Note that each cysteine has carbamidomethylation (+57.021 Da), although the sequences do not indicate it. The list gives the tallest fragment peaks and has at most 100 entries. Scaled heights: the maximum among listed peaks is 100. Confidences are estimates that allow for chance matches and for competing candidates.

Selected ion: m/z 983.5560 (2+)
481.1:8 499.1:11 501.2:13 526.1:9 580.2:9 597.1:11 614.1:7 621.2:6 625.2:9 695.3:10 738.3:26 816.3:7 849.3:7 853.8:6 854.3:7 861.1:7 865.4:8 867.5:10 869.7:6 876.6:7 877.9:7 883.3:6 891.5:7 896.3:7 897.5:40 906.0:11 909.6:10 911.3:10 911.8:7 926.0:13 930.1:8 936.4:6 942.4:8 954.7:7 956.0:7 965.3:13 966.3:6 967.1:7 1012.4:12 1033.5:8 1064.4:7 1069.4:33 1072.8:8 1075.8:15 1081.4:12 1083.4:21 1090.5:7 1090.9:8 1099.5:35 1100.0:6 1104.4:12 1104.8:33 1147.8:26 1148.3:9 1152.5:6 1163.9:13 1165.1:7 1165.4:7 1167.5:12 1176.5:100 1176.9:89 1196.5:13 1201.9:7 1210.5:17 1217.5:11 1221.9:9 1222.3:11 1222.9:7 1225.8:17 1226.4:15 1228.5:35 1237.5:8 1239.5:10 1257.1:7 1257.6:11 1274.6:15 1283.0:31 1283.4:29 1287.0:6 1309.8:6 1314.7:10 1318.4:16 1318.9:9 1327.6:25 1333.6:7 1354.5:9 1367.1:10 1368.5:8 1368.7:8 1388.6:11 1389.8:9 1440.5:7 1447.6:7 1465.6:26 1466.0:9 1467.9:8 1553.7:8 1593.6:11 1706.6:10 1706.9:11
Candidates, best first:
1. LAEVLLVEDSPADIQILK	tentative
2. LAEVLLVEDSPADIQLLK	tentative
Mass alone cannot separate the I and L versions.
Measured neutral mass: 1965.097 Da
Peak identities for the first candidate: 501.2: y4, 526.1: b5, 621.2: b6-H2O, 738.3: b7, 849.3: b8-H2O, 867.5: b8, 891.5: y16^2, 897.5: y8, 1069.4: b10, 1081.4: y10-H2O, 1099.5: y10, 1210.5: y11-H2O, 1228.5: y11, 1237.5: b12, 1327.6: y12, 1440.5: y13, 1447.6: b14-H2O, 1465.6: b14, 1553.7: y14, 1593.6: b15, 1706.9: b16

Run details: Source organism: Rhizobium cf. leguminosarum. Conditions of this sample: material: whole cell lysate; treatment: sulfoquinovose. The protease used was trypsin. Which instrument and fragmentation? LTQ Orbitrap Elite and CID. Low-resolution MS/MS; allow 0.5 m/z on fragment masses.